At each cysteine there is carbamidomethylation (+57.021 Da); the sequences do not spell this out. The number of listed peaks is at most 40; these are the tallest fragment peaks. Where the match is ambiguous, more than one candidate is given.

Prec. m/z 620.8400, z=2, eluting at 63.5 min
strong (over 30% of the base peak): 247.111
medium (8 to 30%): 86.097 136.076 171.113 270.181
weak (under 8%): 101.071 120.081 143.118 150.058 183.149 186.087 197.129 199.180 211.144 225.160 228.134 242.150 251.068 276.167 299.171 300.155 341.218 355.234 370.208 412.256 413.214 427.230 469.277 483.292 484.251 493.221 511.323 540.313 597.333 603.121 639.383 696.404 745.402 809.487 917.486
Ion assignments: L/I immonium 86.097, Q immonium 101.071, a(2) 143.118, y(1) 150.058, b(2) 171.113, int GQ 186.087, int GGI 228.134, int LGA 242.150, y(2) 247.111, b(3) 270.181, int IGQ 299.171, int AVLG 341.218, b(6) 511.323, b(8) 639.383, b(9) 696.404, b(10) 809.487
Call: VAVLGAAGGIGQPM (very strong)
Formula: C54H93N15O16S
Error: +0.7 ppm
Share of listed intensity explained: 68%
Bonds covered: 8 of 13
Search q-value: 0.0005
Species: Porites lobata
Precursor neutral mass: 1239.665 Da
Order taken from the database: V1-A2, L4-A6, A7-G8, G11-Q12

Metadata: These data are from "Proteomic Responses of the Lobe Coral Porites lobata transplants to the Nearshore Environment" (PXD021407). Species of origin: Porites lobata. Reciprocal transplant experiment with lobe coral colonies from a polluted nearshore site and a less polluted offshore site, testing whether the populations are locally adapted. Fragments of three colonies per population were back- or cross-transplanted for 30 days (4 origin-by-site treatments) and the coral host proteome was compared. Recorded for this sample: material: coral fragment; extract: host S9 post-mitochondrial protein fraction, tryptic digest. Digestion of the proteins employed trypsin. These are HCD spectra acquired on Q Exactive.